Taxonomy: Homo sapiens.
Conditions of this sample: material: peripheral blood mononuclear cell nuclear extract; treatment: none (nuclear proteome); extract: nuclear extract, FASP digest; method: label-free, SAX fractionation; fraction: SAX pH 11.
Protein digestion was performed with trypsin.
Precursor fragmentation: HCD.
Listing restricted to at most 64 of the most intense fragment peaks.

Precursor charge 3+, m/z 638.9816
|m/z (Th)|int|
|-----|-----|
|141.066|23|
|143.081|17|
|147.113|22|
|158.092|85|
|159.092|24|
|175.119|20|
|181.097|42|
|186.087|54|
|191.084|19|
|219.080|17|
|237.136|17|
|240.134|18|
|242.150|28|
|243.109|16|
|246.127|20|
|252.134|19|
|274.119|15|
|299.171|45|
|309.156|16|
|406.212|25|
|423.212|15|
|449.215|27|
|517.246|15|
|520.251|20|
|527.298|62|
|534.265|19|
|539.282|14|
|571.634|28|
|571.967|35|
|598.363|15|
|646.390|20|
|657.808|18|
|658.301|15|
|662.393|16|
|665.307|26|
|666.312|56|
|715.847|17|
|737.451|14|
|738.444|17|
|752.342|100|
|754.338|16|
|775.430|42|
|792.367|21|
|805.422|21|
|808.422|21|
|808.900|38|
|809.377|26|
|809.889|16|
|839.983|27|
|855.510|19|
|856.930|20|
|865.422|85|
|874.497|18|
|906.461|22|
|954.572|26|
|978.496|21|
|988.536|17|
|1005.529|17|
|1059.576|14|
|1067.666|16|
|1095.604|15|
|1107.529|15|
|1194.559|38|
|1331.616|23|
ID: NALWVHSNQLSMQC[Carbamidomethyl]VK
P(correct): 99%
Next best: n/a
Mods: carbamidomethylation on C14 | Calculated monoisotopic mass: 1913.9240 Da | Mass error: -0.5 ppm | Share of listed intensity explained: 45% | Cleavages seen: 12 of 15 | Stretches of unproven order: N1-A2, N8-Q9, C14-V15
Peak annotations: 147.11 -> y1, 158.09 -> a2, 159.09 -> imm. W, 186.09 -> b2, 191.08 -> SM-CO internal, 219.08 -> SM internal, 237.14 -> VH internal, 242.15 -> QL internal, 243.11 -> NQ internal, 299.17 -> b3, 406.21 -> y3, 423.21 -> WVH internal, 517.25 -> y4-NH3, 534.27 -> y4, 665.31 -> y5, 666.31 -> y11++, 715.85 -> y12++, 752.34 -> y6, 865.42 -> y7, 1107.53 -> y9, 1194.56 -> y10, 1331.62 -> y11